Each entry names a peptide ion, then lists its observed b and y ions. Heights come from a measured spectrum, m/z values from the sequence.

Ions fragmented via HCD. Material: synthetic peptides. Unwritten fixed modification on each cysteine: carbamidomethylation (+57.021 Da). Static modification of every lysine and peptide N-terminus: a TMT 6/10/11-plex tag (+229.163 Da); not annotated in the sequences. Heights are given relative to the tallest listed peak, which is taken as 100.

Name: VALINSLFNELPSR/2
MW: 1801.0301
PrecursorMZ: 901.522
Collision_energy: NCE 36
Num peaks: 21
175.12 38 y1
329.24 82 b1
359.20 53 y3
400.28 100 b2
472.29 56 y4
488.27 55 y8++
513.36 92 b3
601.33 47 y5
626.44 38 b4
740.49 17 b5
827.52 20 b6
862.44 9 y7
940.60 17 b7
975.53 7 y8
1062.56 13 y9
1087.67 9 b8
1176.60 24 y10
1289.68 18 y11
1330.76 9 b10
1402.77 8 y12
1473.81 15 y13

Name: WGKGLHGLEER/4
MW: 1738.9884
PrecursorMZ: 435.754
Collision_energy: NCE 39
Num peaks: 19
175.12 34 y1
273.65 1 y4++
304.16 32 y2
370.69 18 y6++
379.90 7 b6+++
398.91 8 b7+++
415.77 12 b3++
433.20 20 y3
442.26 2 y10+++
444.28 92 b4++
473.27 1 b2
479.62 1 b9+++
500.82 100 b5++
546.29 13 y4
569.35 4 b6++
597.86 5 b7++
603.31 70 y5
662.88 2 y10++
740.37 9 y6

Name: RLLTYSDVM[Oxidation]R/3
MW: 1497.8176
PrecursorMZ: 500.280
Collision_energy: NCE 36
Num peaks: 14
175.12 22 y1
193.64 6 b1++
250.18 2 b2++
306.72 3 b3++
386.27 1 b1
421.22 7 y3
438.78 4 b5++
536.25 2 y4
539.81 100 b7++
589.34 14 b8++
623.28 6 y5
662.86 3 b9++
786.35 3 y6
1078.61 2 b7

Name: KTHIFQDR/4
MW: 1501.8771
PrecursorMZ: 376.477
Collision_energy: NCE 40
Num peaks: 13
175.12 100 y1
275.85 2 b3+++
290.15 14 y2
294.22 21 b1++
306.16 1 y7+++
344.74 66 b2++
413.27 92 b3++
418.20 45 y3
469.81 4 b4++
565.27 71 y4
587.43 7 b1
678.36 8 y5
688.48 4 b2

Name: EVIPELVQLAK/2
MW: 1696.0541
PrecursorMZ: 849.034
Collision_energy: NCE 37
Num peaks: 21
359.21 56 b1
376.28 29 y1
447.31 27 y2
458.28 100 b2
560.40 19 y3
563.86 1 y8++
571.37 82 b3
668.42 1 b4
688.46 23 y4
787.52 13 y5
797.46 14 b5
900.61 9 y6
910.54 12 b6
1009.61 9 b7
1029.65 3 y7
1126.70 57 y8
1137.67 6 b8
1239.79 7 y9
1250.76 3 b9
1321.79 2 b10
1338.86 3 y10

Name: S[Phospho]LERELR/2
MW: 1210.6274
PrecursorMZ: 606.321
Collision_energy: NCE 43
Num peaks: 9
175.12 86 y1
287.18 7 y4++
288.20 100 y2
397.17 3 b1
408.24 3 y6++
417.25 30 y3
573.35 12 y4
702.39 3 y5
815.47 3 y6

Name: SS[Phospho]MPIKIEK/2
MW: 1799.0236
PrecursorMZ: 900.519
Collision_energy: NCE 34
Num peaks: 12
317.20 44 b1
376.28 92 y1
484.20 15 b2
488.33 9 y4++
505.32 48 y2
593.40 81 y6++
618.40 41 y3
658.92 55 y7++
712.88 8 b8++
975.66 34 y4
1185.80 100 y6
1316.84 36 y7

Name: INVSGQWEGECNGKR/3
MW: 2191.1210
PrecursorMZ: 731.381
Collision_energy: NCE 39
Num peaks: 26
175.12 100 y1
295.20 6 y3++
343.25 78 b1
432.24 46 y5++
457.30 90 b2
496.76 5 y6++
525.27 65 y7++
556.37 64 b3
589.40 10 y3
589.79 9 y8++
643.40 43 b4
682.83 17 y9++
700.42 51 b5
703.44 12 y4
775.37 17 y11++
818.89 24 y12++
828.48 72 b6
863.47 14 y5
868.42 14 y13++
925.44 32 y14++
1009.51 17 b14++
1014.56 15 b7
1049.54 27 y7
1143.60 12 b8
1178.58 13 y8
1364.66 9 y9

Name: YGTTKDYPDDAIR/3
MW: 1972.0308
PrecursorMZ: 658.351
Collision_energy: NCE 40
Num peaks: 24
175.12 93 y1
288.20 7 y2
359.24 99 y3
393.23 18 b1
450.26 9 b2
474.27 67 y4
505.31 8 b5++
551.30 10 b3
562.82 100 b6++
589.29 6 y5
644.35 29 b7++
661.35 1 y9++
686.35 23 y6
711.87 3 y10++
750.39 19 b9++
762.40 2 y11++
790.91 11 y12++
807.91 63 b10++
843.42 12 b11++
849.41 76 y7
899.97 8 b12++
964.44 9 y8
1124.64 3 b6
1614.81 2 b10

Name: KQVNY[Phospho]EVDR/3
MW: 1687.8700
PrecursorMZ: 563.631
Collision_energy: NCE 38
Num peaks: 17
175.12 100 y1
290.15 12 y2
294.22 17 b1++
358.25 29 b2++
389.21 14 y3
407.78 20 b3++
464.80 31 b4++
518.26 3 y4
586.32 19 b5++
587.43 5 b1
650.84 48 b6++
700.37 15 b7++
715.49 2 b2
757.89 56 b8++
761.29 4 y5
875.33 11 y6
974.40 6 y7